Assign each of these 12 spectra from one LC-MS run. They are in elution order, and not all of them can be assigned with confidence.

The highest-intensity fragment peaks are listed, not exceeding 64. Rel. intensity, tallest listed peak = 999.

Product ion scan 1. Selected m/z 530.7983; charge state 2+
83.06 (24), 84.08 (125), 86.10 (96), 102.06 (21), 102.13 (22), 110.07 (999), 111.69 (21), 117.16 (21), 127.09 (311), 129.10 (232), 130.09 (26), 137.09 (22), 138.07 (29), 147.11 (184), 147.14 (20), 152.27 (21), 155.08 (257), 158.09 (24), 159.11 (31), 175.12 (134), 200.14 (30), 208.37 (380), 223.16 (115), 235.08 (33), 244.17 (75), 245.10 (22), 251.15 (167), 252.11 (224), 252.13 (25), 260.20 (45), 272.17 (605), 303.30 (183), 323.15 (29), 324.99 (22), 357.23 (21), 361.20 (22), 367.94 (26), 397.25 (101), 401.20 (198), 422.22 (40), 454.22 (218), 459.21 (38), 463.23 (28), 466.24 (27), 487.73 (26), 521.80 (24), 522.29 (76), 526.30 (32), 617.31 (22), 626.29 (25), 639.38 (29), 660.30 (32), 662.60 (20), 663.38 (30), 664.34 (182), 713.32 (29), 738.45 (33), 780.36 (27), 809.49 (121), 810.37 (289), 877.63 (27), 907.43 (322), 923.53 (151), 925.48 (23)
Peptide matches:
#1 HNAVIEHLK [99%]
Molecular formula: C47H77N15O13
Neutral mass: 1059.582 Da
What each peak is: 84.08 is K-NH3 immonium, 86.10 is L/I immonium, 102.06 is E immonium, 110.07 is H immonium, 129.10 is y_1-H2O, 130.09 is y_1-NH3, 147.11 is y_1, 235.08 is b_2-NH3, 252.11 is b_2, 260.20 is y_2, 323.15 is b_3, 397.25 is y_3, 401.20 is b_7(2+), 422.22 is b_4, 521.80 is parent-H2O(2+), 522.29 is parent-NH3(2+), 526.30 is y_4, 639.38 is y_5, 664.34 is b_6, 738.45 is y_6, 809.49 is y_7, 923.53 is y_8

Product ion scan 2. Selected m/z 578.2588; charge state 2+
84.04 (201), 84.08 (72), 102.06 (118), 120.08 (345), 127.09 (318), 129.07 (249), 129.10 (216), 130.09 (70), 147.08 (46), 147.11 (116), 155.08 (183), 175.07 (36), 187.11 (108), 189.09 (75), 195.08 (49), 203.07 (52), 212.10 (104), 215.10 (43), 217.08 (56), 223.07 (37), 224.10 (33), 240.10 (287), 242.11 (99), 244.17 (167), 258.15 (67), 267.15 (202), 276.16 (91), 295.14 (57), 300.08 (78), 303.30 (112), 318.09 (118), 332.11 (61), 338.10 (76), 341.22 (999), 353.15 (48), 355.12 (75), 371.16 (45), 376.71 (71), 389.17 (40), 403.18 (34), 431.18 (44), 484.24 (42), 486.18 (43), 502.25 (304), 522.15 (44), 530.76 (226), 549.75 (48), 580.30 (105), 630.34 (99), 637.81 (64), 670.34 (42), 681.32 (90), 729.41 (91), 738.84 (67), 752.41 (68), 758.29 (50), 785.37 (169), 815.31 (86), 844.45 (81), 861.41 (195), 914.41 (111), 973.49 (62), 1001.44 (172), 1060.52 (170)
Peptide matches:
#1 GPSEDDVDPPK [99%]
Molecular formula: C48H74N12O21
Neutral mass: 1154.503 Da
What each peak is: 84.04 is E-H2O immonium, 84.08 is K-NH3 immonium, 102.06 is E immonium, 127.09 is a_2, 129.10 is y_1-H2O, 130.09 is y_1-NH3, 147.11 is y_1, 155.08 is b_2, 224.10 is b_3-H2O, 242.11 is b_3, 244.17 is y_2, 332.11 is int SED, 341.22 is y_3, 353.15 is b_4-H2O, 371.16 is b_4, 486.18 is b_5, 549.75 is y_10(2+), 670.34 is y_6, 785.37 is y_7, 815.31 is b_8, 914.41 is y_8, 1001.44 is y_9
Another precursor seems to contribute: EQDSDVSEDVKPEEK/3 at m/z 578.60, with 276.16 is y_2, 502.25 is y_4, 630.34 is y_5, 729.41 is y_6, 973.49 is y_8, 1060.52 is y_9

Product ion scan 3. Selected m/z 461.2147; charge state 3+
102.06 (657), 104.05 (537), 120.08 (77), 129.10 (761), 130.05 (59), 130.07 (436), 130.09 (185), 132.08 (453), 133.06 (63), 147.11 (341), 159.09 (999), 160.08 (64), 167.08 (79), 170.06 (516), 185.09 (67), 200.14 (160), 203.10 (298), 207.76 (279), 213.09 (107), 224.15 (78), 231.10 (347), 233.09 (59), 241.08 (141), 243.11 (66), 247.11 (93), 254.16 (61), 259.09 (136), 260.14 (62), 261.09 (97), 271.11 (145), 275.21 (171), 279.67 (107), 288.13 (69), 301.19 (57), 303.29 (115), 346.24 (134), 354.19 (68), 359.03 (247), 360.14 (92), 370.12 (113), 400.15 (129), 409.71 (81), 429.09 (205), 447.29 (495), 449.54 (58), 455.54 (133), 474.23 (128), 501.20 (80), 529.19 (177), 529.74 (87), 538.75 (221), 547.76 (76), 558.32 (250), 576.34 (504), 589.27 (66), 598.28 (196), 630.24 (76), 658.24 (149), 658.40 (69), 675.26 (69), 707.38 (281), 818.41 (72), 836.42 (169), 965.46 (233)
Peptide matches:
#1 WTEEEMETAKK [99%]
Molecular formula: C59H92N14O22S
Neutral mass: 1380.622 Da
What each peak is: 102.06 is E immonium, 104.05 is M immonium, 129.10 is y_1-H2O, 130.09 is y_1-NH3, 147.11 is y_1, 159.09 is W immonium, 200.14 is int AK, 203.10 is int TE-CO, 213.09 is int TE-H2O, 224.15 is y_4(2+), 231.10 is int TE, 233.09 is int EM-CO, 241.08 is int EE-H2O, 259.09 is int EE, 260.14 is a_2, 261.09 is int EM, 275.21 is y_2, 279.67 is y_5-H2O(2+), 288.13 is b_2, 301.19 is int TAK, 346.24 is y_3, 354.19 is y_6(2+), 360.14 is int TEE, 409.71 is y_7-H2O(2+), 447.29 is y_4, 455.54 is parent-NH3(3+), 474.23 is y_8-H2O(2+), 538.75 is y_9-H2O(2+), 547.76 is y_9(2+), 558.32 is y_5-H2O, 576.34 is y_5, 589.27 is y_10-H2O(2+), 598.28 is y_10(2+), 675.26 is b_5, 707.38 is y_6, 818.41 is y_7-H2O, 836.42 is y_7, 965.46 is y_8

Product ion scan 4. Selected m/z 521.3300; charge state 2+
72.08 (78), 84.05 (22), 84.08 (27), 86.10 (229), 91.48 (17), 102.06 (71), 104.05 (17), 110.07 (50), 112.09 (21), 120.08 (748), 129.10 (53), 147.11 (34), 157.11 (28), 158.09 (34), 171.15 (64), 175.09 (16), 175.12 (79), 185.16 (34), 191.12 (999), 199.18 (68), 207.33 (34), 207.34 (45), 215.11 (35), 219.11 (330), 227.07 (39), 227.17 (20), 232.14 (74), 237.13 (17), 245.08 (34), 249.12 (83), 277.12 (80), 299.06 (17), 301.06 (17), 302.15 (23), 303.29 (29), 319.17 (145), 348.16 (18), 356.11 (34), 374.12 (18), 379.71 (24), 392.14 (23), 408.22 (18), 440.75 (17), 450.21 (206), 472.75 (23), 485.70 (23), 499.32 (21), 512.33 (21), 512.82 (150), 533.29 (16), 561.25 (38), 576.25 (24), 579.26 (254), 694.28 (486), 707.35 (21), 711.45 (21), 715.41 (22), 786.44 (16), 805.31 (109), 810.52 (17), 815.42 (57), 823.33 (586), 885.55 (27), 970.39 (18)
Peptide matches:
#1 RLITGLGVGR [90%]
Molecular formula: C45H84N16O12
Neutral mass: 1040.645 Da
What each peak is: 72.08 is V immonium, 86.10 is L/I immonium, 112.09 is R-NH3 immonium, 157.11 is y_1-H2O, 158.09 is y_1-NH3, 175.12 is y_1, 215.11 is y_2-NH3, 232.14 is y_2, 512.33 is parent-H2O(2+), 512.82 is parent-NH3(2+), 711.45 is b_7, 810.52 is b_8, 885.55 is y_9
Another precursor seems to contribute: AFEDEMSGR/2 at m/z 521.22, with 219.11 is b_2, 319.17 is y_3, 348.16 is b_3, 450.21 is y_4, 579.26 is y_5, 694.28 is y_6, 823.33 is y_7, 970.39 is y_8

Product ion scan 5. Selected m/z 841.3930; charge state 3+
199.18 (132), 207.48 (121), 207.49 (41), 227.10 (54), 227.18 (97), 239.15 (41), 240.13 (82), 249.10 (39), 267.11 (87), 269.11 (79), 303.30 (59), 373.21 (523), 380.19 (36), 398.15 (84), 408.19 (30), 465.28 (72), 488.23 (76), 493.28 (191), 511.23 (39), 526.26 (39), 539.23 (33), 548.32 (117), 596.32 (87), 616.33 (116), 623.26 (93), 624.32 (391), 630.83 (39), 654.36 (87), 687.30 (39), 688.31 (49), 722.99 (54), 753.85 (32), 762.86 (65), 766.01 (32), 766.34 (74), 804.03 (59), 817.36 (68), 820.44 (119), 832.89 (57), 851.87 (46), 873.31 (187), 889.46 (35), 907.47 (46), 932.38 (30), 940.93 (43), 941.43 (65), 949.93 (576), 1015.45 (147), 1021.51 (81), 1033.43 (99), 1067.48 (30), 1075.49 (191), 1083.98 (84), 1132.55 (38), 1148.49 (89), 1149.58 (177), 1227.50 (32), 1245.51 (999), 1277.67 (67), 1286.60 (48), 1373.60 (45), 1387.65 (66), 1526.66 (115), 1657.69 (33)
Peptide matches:
#1 ILEHMPVSNQKPDTDEAEDPEK [99%]
Molecular formula: C106H168N28O41S
Neutral mass: 2521.157 Da
What each peak is: 199.18 is a_2, 227.10 is int PE, 227.18 is b_2, 249.10 is int EH-H2O, 267.11 is int EH, 269.11 is int HM, 373.21 is y_3, 380.19 is int LEH, 398.15 is int EHM, 465.28 is a_4, 488.23 is y_4, 493.28 is b_4, 511.23 is int LEHM, 526.26 is int PVSNQ, 596.32 is a_5, 623.26 is y_11(2+), 624.32 is b_5, 630.83 is b_11-NH3(2+), 654.36 is int PVSNQK, 687.30 is y_12(2+), 688.31 is y_6, 722.99 is y_19(3+), 766.01 is y_20(3+), 766.34 is y_20(3+) isotope, 817.36 is y_7, 820.44 is b_7, 851.87 is y_15(2+), 889.46 is b_8-H2O, 907.47 is b_8, 932.38 is y_8, 940.93 is y_17-H2O(2+), 941.43 is y_17-NH3(2+), 949.93 is y_17(2+), 1015.45 is y_18(2+), 1021.51 is b_9, 1033.43 is y_9, 1075.49 is b_19(2+), 1083.98 is y_19(2+), 1132.55 is b_10-NH3, 1227.50 is y_11-H2O, 1245.51 is y_11, 1277.67 is b_11, 1373.60 is y_12

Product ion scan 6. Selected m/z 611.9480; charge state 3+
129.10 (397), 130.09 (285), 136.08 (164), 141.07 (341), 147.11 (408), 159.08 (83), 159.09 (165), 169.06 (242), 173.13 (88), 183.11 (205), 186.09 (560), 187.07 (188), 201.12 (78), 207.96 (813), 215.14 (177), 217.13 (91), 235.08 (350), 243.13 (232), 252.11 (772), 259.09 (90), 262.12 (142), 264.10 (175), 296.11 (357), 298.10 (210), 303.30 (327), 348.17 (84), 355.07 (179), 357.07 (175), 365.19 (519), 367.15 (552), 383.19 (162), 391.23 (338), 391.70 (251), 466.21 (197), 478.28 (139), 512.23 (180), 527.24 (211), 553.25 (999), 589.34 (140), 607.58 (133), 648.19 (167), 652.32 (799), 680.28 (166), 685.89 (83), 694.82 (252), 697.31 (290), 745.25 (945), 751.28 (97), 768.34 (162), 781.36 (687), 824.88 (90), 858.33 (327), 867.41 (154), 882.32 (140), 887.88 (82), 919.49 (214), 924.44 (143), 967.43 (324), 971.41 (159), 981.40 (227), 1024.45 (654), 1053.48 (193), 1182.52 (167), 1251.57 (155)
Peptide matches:
#1 ANLM[Oxidation]HNLGGEEVSVAC[Methylthio]K [99%]
Molecular formula: C74H124N22O26S3
Neutral mass: 1832.822 Da
What each peak is: 129.10 is y_1-H2O, 130.09 is y_1-NH3, 147.11 is y_1, 159.08 is int GE-CO, 169.06 is b_2-NH3, 186.09 is b_2, 187.07 is int GE, 252.11 is int HN, 259.09 is int EE, 296.11 is y_2, 365.19 is int HNL, 367.15 is y_3, 466.21 is y_4, 512.23 is int NLM[Oxidation]H, 527.24 is b_10(2+), 553.25 is y_5, 652.32 is y_6, 680.28 is b_6-NH3, 694.82 is y_13(2+), 697.31 is b_6, 768.34 is y_14(2+), 781.36 is y_7, 824.88 is y_15(2+), 867.41 is b_8, 924.44 is b_9, 967.43 is y_9, 1024.45 is y_10, 1053.48 is b_10, 1182.52 is b_11, 1251.57 is y_12

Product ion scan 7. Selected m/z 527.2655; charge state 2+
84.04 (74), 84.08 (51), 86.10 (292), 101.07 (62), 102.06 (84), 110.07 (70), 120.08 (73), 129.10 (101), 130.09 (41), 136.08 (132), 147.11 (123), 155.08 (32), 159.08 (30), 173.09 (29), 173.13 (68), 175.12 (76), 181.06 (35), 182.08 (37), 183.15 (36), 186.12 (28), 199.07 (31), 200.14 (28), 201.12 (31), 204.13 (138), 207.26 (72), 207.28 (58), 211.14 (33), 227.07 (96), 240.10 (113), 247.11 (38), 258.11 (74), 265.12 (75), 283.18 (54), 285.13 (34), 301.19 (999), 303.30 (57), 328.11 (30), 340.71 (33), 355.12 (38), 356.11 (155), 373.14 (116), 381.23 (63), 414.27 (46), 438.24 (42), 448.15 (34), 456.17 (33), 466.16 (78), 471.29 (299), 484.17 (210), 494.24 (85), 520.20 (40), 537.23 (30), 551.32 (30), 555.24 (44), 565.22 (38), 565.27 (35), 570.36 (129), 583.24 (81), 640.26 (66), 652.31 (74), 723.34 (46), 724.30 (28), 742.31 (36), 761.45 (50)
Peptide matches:
#1 [Gln->pyro-Glu]-QDEQVGLPGK [99%]
Molecular formula: C45H72N12O17
Neutral mass: 1052.516 Da
What each peak is: 84.04 is a_1, 84.08 is K-NH3 immonium, 86.10 is L/I immonium, 101.07 is Q immonium, 102.06 is E immonium, 129.10 is y_1-H2O, 130.09 is y_1-NH3, 147.11 is y_1, 155.08 is int PG, 183.15 is int LP-CO, 186.12 is y_2-H2O, 199.07 is a_2, 204.13 is y_2, 211.14 is int LP, 227.07 is b_2, 240.10 is int EQ-H2O, 258.11 is int EQ, 283.18 is y_3-H2O, 301.19 is y_3, 328.11 is a_3, 355.12 is int DEQ-H2O, 356.11 is b_3, 373.14 is int DEQ, 414.27 is y_4, 456.17 is a_4, 466.16 is b_4-H2O, 471.29 is y_5, 484.17 is b_4, 555.24 is a_5, 565.22 is b_5-H2O, 570.36 is y_6, 583.24 is b_5, 640.26 is b_6

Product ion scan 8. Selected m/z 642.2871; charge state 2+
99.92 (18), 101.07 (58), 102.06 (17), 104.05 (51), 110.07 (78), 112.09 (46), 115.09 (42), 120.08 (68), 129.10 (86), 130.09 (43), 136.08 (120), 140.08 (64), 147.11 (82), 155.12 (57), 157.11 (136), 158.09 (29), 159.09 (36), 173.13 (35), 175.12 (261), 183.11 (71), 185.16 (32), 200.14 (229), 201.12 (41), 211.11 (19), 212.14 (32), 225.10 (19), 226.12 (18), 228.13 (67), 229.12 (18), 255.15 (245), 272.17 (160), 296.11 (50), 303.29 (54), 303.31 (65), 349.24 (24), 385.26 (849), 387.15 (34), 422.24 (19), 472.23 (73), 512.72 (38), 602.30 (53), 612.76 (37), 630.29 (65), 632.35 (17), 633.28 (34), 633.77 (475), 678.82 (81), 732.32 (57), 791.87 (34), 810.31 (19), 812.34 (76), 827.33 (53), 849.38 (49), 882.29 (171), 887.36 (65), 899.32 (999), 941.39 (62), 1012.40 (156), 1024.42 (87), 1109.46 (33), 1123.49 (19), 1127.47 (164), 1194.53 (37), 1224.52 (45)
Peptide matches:
#1 RWEYC[Methylthio]DIPR [99%]
Molecular formula: C56H82N16O15S2
Neutral mass: 1282.560 Da
What each peak is: 102.06 is E immonium, 112.09 is R-NH3 immonium, 136.08 is Y immonium, 157.11 is y_1-H2O, 158.09 is y_1-NH3, 159.09 is W immonium, 175.12 is y_1, 201.12 is int DI-CO, 229.12 is int DI, 255.15 is y_2-NH3, 272.17 is y_2, 385.26 is y_3, 472.23 is b_3, 633.28 is parent-H2O(2+), 633.77 is parent-NH3(2+), 812.34 is y_6, 882.29 is b_6-NH3, 899.32 is b_6, 941.39 is y_7, 1012.40 is b_7, 1109.46 is b_8, 1127.47 is y_8
Another precursor seems to contribute: NLDSTTVAVHGEEIYC[Methylthio]K/3 at m/z 642.29, with 147.11 is y_1, 228.13 is b_2, 296.11 is y_2, 887.36 is y_7, 1024.42 is y_8, 1123.49 is y_9, 1194.53 is y_10

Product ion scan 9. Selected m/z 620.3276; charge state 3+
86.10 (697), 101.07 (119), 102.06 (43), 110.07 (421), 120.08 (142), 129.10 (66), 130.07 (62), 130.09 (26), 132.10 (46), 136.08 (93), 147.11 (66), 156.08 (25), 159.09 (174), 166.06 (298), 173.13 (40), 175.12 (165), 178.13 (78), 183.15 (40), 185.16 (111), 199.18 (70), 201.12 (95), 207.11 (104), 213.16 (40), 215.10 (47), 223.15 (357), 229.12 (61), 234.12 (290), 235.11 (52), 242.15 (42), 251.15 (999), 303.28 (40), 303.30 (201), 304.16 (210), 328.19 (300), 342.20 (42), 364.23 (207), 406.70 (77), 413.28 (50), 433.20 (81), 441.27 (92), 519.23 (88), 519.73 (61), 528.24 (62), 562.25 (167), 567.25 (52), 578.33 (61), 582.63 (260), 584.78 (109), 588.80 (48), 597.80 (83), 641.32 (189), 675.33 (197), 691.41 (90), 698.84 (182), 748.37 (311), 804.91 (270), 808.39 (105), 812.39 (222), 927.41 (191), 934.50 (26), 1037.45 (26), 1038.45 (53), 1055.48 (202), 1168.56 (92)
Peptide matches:
#1 LHIVDLLQDHLEEER [99%]
Molecular formula: C81H131N23O27
Neutral mass: 1857.961 Da
What each peak is: 86.10 is L/I immonium, 101.07 is Q immonium, 102.06 is E immonium, 110.07 is H immonium, 175.12 is y_1, 185.16 is int IV-CO, 201.12 is int DL-CO, 213.16 is int IV, 215.10 is int VD, 223.15 is a_2, 229.12 is int DL, 242.15 is int LQ, 251.15 is b_2, 304.16 is y_2, 328.19 is int IVD, 342.20 is int DLL, 364.23 is b_3, 406.70 is y_6(2+), 433.20 is y_3, 441.27 is int IVDL, 519.23 is y_8-H2O(2+), 519.73 is y_8-NH3(2+), 528.24 is y_8(2+), 562.25 is y_4, 578.33 is b_5, 582.63 is y_14(3+), 584.78 is y_9(2+), 641.32 is y_10(2+), 675.33 is y_5, 691.41 is b_6, 698.84 is y_11(2+), 748.37 is y_12(2+), 804.91 is y_13(2+), 812.39 is y_6, 927.41 is y_7, 1038.45 is y_8-NH3, 1055.48 is y_8, 1168.56 is y_9

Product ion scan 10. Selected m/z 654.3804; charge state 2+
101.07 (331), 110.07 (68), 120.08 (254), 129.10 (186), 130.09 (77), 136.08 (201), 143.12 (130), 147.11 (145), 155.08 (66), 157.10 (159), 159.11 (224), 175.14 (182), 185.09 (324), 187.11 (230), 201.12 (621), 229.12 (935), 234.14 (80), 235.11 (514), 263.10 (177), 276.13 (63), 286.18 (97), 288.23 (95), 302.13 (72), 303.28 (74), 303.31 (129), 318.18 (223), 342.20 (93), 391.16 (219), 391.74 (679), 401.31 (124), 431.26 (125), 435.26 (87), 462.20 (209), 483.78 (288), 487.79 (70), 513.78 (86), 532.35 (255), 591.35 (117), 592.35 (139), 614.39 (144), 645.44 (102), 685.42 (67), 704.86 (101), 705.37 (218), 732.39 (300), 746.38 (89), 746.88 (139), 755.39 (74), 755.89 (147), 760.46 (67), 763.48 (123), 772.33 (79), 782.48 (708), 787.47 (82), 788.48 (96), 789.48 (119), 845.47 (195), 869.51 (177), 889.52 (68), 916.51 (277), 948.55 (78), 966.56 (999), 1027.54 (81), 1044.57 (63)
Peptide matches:
#1 DLLPSPAGPILSK [99%]
Molecular formula: C60H102N14O18
Neutral mass: 1306.746 Da
What each peak is: 129.10 is y_1-H2O, 130.09 is y_1-NH3, 147.11 is y_1, 155.08 is int GP, 157.10 is int PS-CO, 185.09 is int PS, 201.12 is a_2, 229.12 is b_2, 234.14 is y_2, 342.20 is b_3, 391.74 is y_8(2+), 435.26 is y_9(2+), 483.78 is y_10(2+), 614.39 is y_6, 685.42 is y_7, 782.48 is y_8, 869.51 is y_9, 948.55 is y_10-H2O, 966.56 is y_10
Another precursor seems to contribute: DFQAISDVIGNK/2 at m/z 653.83, with 263.10 is b_2, 318.18 is y_3, 391.16 is b_3, 431.26 is y_4, 462.20 is b_4, 732.39 is y_7, 845.47 is y_8, 916.51 is y_9, 1044.57 is y_10

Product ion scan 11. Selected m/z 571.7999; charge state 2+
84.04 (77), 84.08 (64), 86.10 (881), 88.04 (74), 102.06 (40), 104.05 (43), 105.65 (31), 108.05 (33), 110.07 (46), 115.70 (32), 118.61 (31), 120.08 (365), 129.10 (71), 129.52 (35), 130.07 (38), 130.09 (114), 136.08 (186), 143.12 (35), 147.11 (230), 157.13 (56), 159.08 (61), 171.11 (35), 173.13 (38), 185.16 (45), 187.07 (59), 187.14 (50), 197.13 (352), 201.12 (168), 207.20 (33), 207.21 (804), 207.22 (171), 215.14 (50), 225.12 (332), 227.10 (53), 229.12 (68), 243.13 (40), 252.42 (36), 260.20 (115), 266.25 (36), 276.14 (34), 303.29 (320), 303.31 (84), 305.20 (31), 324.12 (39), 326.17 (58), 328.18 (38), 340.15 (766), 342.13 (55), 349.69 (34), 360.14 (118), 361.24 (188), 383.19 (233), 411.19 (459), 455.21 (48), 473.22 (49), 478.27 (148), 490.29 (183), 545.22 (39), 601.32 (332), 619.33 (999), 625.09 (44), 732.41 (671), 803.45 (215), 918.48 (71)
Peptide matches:
#1 [Gln->pyro-Glu]-QLDAIEETIK [99%]
Molecular formula: C50H83N11O19
Neutral mass: 1141.585 Da
What each peak is: 84.04 is a_1, 84.08 is K-NH3 immonium, 86.10 is L/I immonium, 88.04 is D immonium, 102.06 is E immonium, 129.10 is y_1-H2O, 130.09 is y_1-NH3, 147.11 is y_1, 159.08 is int DA-CO, 187.07 is int DA, 187.14 is int TI-CO, 197.13 is a_2, 201.12 is int LD-CO, 215.14 is int TI, 225.12 is b_2, 229.12 is int LD, 243.13 is int IE, 260.20 is y_2, 340.15 is b_3, 342.13 is int EET-H2O, 360.14 is int EET, 361.24 is y_3, 383.19 is a_4, 411.19 is b_4, 473.22 is int IEET, 490.29 is y_4, 601.32 is y_5-H2O, 619.33 is y_5, 732.41 is y_6, 803.45 is y_7, 918.48 is y_8

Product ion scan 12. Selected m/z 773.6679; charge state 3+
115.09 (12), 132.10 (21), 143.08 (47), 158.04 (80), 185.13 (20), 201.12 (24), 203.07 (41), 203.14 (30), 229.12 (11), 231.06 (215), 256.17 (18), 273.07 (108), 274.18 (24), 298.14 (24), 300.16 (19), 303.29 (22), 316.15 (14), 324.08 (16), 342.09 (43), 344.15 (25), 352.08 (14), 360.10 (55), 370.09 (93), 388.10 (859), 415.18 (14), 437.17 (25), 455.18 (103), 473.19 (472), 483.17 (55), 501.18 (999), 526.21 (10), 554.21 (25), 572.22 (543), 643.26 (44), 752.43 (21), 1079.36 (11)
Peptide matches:
#1 KGPDGLALPNNYC[Methylthio]DFC[Methylthio]LGDSK [60%]
Neutral mass: 2317.982 Da
What each peak is: 752.43 is b_8, 1079.36 is y_9

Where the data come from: Source organism: Mus musculus. Anti-FLAG M2 co-immunoprecipitation from nuclear extracts of Tbl1x-3xFlag trophoblast stem cells; on-bead trypsin/LysC digestion; nano RSLC coupled to Orbitrap Fusion Lumos or Q Exactive HF. Sample conditions: strain: TSGFP trophoblast stem cell line; material: trophoblast stem cells; genotype: Tbl1x-3xFlag overexpression; treatment: PD0325901; dose: 3 µM; extract: anti-FLAG co-immunoprecipitation of nuclear extract, on-bead digest; method: Q Exactive HF. Cleavage enzyme: trypsin. The method of fragmentation was HCD.